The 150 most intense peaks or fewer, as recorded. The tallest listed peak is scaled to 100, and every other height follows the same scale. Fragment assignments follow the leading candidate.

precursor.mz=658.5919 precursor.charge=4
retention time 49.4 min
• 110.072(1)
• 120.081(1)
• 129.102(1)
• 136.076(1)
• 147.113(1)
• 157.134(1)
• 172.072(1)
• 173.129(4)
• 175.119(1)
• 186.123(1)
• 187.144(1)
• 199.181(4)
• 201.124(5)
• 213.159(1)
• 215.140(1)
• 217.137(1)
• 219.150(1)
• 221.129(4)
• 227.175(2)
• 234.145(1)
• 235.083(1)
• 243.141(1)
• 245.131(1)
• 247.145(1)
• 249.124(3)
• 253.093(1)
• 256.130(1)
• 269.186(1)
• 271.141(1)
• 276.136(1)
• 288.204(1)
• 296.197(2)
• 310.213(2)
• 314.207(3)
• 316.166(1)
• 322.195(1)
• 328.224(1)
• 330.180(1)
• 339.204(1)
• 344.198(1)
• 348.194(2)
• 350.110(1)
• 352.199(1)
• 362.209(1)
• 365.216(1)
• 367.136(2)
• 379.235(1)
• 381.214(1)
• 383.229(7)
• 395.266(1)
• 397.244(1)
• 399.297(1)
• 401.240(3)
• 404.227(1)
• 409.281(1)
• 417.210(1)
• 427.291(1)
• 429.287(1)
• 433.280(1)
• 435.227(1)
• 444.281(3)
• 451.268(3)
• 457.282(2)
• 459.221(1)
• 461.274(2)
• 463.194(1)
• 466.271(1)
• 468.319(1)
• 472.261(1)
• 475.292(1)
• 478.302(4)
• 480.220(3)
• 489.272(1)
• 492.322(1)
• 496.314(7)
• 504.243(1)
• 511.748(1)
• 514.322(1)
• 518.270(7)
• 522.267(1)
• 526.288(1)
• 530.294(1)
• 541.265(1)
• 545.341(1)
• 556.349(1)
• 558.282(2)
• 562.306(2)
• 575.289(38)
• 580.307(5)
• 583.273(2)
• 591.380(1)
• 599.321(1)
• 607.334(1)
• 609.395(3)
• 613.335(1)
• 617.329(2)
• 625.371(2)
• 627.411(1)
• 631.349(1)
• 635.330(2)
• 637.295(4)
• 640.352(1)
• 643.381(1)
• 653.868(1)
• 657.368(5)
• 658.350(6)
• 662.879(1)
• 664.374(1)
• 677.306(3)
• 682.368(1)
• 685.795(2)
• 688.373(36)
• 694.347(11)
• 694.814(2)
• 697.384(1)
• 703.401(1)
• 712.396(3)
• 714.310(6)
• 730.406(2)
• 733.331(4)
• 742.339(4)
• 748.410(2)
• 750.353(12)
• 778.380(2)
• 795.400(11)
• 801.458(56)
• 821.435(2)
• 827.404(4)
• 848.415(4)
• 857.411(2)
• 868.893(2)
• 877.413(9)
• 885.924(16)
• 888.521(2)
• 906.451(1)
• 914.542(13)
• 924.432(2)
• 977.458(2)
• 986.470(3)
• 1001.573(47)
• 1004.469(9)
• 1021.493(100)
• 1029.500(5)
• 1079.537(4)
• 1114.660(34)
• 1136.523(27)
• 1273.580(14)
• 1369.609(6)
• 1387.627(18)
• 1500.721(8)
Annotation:
imm. H: 110.072
imm. F: 120.081
imm. Y: 136.076
internal GN: 172.072
internal SI-CO: 173.129
y1: 175.119
internal IT-CO: 187.144
a2: 199.181
internal SI: 201.124
internal VI: 213.159
internal IT: 215.140
internal FV-CO: 219.150
internal TF-CO: 221.129
b2: 227.175
internal FV: 247.145
internal TF: 249.124
internal HD: 253.093
internal GNV: 271.141
y2: 288.204
b3-H2O: 310.213
b3: 328.224
internal TFV-H2O: 330.180
internal ITF-H2O: 344.198
internal TFV: 348.194
internal ITF: 362.209
internal NHD: 367.136
internal TFVS: 435.227
y3: 451.268
b4-H2O: 457.282
internal ITFV: 461.274
b4: 475.292
internal INHD: 480.220
b5-H2O: 556.349
y4-H2O: 562.306
y4: 580.307
y10++: 637.295
b6-H2O: 643.381
y11-NH3++: 685.795
y5: 694.347
b7-H2O: 730.406
y12-NH3++: 742.339
y6-NH3: 778.380
y6: 795.400
y14-H2O++: 848.415
y14++: 857.411
y15-NH3++: 877.413
y15++: 885.924
y7: 924.432
y17-NH3++: 977.458
y8-NH3: 1004.469
y8: 1021.493
y18++: 1029.500
y9: 1136.523
y10: 1273.580
y11-H2O: 1369.609
y11: 1387.627
y12: 1500.721
Best candidate: IITFVSSIGNVINHDPETNEYLR
Probability: 99%
Modifications: none | Molecular formula: C117H183N31O38 | Cleavages seen: 18 of 22 | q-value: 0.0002 | Protein match: Alpha-1,4 glucan phosphorylase (PPAR00522_LOCUS10682, A0A7S0V133) | Order not fixed by the main ion series: S6-I8, N10-V11

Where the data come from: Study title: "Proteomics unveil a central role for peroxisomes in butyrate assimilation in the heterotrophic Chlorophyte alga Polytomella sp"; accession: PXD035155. The analysed material came from Polytomella sp. SAG 198.80. Sample conditions: strain: SAG 198.80; material: cells; medium: HBP medium with butyrate (1 gC/L); time: exponential growth phase. The protein sample was treated with trypsin for digestion. MS instrument: Q Exactive HF.